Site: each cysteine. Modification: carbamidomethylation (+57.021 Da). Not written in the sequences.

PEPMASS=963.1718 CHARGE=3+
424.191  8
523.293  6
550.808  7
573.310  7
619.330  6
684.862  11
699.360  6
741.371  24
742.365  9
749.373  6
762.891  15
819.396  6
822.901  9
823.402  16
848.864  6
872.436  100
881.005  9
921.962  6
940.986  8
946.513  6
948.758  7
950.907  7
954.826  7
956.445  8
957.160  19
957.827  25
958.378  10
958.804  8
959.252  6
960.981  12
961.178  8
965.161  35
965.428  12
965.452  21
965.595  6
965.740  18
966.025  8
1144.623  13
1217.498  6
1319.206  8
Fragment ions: 424.19 = b4+, 619.33 = b11++, 741.37 = b13++, 822.90 = b14++, 823.40 = b14++ isotope, 872.44 = b15++, 946.51 = y17++, 957.16 = precursor-H2O+++, 1144.62 = y11+
Call: HNTAPFSQIKIEDYVPAFQEGIALAK - low

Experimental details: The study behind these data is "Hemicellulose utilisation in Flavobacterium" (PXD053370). The sample analysed here came from Flavobacterium sp. F52. Recorded for this sample: material: whole cells; medium: minimal A medium with glucose. The proteins underwent trypsin digestion. The measurements were made on Orbitrap Fusion.